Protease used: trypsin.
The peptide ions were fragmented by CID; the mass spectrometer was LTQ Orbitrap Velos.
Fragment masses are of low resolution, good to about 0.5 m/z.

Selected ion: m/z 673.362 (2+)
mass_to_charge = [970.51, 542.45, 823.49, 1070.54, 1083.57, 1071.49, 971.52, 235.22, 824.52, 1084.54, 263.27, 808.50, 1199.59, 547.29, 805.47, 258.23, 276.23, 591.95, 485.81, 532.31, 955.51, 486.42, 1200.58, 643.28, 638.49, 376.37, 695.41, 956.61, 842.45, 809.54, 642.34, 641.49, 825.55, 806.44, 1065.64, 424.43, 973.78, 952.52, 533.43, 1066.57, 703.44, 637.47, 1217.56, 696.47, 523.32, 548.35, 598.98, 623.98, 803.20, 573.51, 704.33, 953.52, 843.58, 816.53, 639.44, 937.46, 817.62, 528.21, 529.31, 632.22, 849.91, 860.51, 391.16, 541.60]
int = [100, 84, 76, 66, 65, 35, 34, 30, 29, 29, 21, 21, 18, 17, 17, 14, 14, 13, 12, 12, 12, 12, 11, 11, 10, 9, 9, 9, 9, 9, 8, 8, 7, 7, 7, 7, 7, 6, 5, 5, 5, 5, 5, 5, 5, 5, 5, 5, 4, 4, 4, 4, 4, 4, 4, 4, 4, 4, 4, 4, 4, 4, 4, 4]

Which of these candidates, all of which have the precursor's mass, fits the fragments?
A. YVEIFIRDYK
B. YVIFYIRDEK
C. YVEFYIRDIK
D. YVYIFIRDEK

The peptide is YVIFYIRDEK (B). b and y ions matched to peaks: 5 for A, 15 for B, 7 for C and 10 for D.

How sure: 0.99
Peak identities:
m/z 970.51: y7
m/z 542.45: y8^2
m/z 823.49: y6
m/z 1070.54: b8
m/z 1083.57: y8
m/z 1071.49: b8 iso1
m/z 971.52: y7 iso1
m/z 235.22: a2
m/z 824.52: y6 iso1
m/z 1084.54: y8 iso1
m/z 263.27: b2
m/z 1199.59: b9
m/z 547.29: y4
m/z 805.47: y6-H2O
m/z 258.23: y2-H2O
m/z 276.23: y2
m/z 591.95: y9^2
m/z 485.81: y7^2
m/z 955.51: b7
m/z 1200.58: b9 iso1
m/z 643.28: y5-NH3
m/z 376.37: b3
m/z 956.61: b7 iso1
m/z 642.34: y5-H2O
m/z 1065.64: y8-H2O
m/z 952.52: y7-H2O
m/z 523.32: b4
m/z 548.35: y4 iso1
m/z 937.46: b7-H2O
m/z 529.31: y4-H2O
m/z 391.16: y3